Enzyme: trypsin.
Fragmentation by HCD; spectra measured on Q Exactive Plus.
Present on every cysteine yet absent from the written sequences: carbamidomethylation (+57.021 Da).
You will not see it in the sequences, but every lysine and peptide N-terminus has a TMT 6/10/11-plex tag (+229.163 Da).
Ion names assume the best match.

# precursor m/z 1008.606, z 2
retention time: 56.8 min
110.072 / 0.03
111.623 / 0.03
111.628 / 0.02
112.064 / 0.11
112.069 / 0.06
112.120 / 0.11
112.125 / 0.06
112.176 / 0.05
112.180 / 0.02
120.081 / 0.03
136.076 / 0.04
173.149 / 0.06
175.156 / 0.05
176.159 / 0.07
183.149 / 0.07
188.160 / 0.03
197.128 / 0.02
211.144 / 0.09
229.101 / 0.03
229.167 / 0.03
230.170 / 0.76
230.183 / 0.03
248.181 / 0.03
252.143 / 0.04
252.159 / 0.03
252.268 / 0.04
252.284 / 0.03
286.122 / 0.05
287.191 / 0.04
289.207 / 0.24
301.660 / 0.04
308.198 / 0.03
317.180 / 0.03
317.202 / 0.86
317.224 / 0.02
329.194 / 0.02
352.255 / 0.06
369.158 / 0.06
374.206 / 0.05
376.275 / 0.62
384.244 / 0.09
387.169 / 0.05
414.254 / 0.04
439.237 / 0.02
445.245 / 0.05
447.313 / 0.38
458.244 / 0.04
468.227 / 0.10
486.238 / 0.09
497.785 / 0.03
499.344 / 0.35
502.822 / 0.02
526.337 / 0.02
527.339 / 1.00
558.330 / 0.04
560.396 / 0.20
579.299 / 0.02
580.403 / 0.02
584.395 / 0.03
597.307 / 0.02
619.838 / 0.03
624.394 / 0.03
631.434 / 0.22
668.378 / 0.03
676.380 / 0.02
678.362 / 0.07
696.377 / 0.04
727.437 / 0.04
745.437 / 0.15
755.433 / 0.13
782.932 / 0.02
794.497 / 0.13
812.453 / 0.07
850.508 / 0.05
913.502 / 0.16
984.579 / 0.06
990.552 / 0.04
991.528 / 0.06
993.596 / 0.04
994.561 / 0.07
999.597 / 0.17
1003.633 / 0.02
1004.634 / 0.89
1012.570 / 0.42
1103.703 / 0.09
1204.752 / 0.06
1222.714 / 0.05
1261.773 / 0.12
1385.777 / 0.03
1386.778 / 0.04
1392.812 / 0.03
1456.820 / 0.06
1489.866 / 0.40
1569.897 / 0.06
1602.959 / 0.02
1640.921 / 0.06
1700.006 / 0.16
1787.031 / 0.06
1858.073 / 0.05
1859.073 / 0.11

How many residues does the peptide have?
Number of residues: 15.

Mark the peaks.
136.076: immonium Y, 183.149: internal PL-CO, 197.128: internal VP, 211.144: internal PL, 229.101: internal PM, 230.170: tag ion, 286.122: internal PMG, 289.207: a1, 308.198: internal PLP, 317.202: b1, 374.206: internal PLY, 376.275: y1, 387.169: internal PMGT, 414.254: b2, 439.237: internal PLPM, 445.245: internal PLYA, 447.313: y2, 486.238: internal PMGTV, 499.344: a3, 502.822: y7^2, 527.339: b3, 558.330: internal PLYAL, 560.396: y3, 597.307: internal PLPMGT, 624.394: b4, 631.434: y4, 727.437: a5, 745.437: y12^2, 755.433: b5, 794.497: y5, 812.453: b6, 850.508: y14^2, 913.502: b7, 984.579: a8, 994.561: b8-H2O, 999.597: precursor-H2O^2, 1004.634: y7, 1012.570: b8, 1103.703: y8, 1204.752: y9, 1222.714: b10, 1261.773: y10, 1385.777: b11, 1386.778: b11 iso1, 1392.812: y11, 1456.820: b12, 1489.866: y12, 1569.897: b13, 1602.959: y13, 1640.921: b14, 1700.006: y14

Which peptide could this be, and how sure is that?
SPLPMGTVPLYALAK
ID confidence: very high, 99%
Also possible: none

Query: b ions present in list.
b1, b2, b3, b4, b5, b6, b7, b8, b10, b11, b12, b13 and b14.

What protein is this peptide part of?
Phosphomethylpyrimidine synthase (thiC, A0ABX6NIP5), residues 116 to 130; it is shared, with other genes numbering 1.

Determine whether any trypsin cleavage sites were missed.
Missed cleavages: none.